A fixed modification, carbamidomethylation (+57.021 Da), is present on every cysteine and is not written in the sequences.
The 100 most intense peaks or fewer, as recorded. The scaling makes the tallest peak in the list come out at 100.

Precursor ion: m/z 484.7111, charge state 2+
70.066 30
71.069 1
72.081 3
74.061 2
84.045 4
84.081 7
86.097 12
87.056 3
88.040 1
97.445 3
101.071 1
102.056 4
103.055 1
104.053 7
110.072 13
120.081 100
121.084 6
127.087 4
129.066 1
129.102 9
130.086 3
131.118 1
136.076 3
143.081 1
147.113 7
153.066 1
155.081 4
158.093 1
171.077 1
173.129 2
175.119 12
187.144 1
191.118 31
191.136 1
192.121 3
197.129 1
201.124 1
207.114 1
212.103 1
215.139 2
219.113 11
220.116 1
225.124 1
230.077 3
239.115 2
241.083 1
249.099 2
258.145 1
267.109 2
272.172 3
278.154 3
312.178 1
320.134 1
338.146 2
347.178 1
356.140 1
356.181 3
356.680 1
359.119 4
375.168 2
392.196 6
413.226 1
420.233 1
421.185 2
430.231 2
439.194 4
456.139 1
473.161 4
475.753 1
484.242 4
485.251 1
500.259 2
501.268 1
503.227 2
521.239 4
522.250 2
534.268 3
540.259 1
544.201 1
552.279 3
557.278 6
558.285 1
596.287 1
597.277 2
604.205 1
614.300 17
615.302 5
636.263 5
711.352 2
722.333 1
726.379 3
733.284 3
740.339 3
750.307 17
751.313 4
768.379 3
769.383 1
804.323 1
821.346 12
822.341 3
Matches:
1. FANDENMK (99%)
Modified residues: none
Elemental formula: C40H61N11O15S
Mass error: +0.7 ppm
Share of listed intensity explained: 57%
Cleavages seen: 7 of 7
Precursor neutral mass: 967.408 Da
Fragment annotation: 147.113 y1 | 278.154 y2 | 392.196 y3 | 521.239 y4 | 636.263 y5 | 750.307 y6 | 821.346 y7 | 219.113 b2 | 129.102 y1-H2O | 130.086 y1-NH3 | 375.168 y3-NH3 | 503.227 y4-H2O | 733.284 y6-NH3 | 804.323 y7-NH3 | 191.118 a2 | 230.077 internal ND | 359.119 internal NDE | 473.161 internal NDEN | 84.045 imm(E-H2O) | 84.081 imm(K-NH3) | 87.056 imm(N) | 88.040 imm(D) | 102.056 imm(E) | 104.053 imm(M) | 120.081 imm(F) | 121.084 imm(F) isotope | 192.121 a2 isotope | 220.116 b2 isotope | 751.313 y6 isotope

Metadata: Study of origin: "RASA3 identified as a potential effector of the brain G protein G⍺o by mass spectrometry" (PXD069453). Organism(s): Mus musculus. Sample details: material: whole brain lysate immunoprecipitate; treatment: anti-Gαo IP, GTPγS; dose: 100 µM nucleotide; extract: gel plug in-gel tryptic digest. The proteins underwent trypsin digestion. Instrument and fragmentation method: Q Exactive Plus, HCD.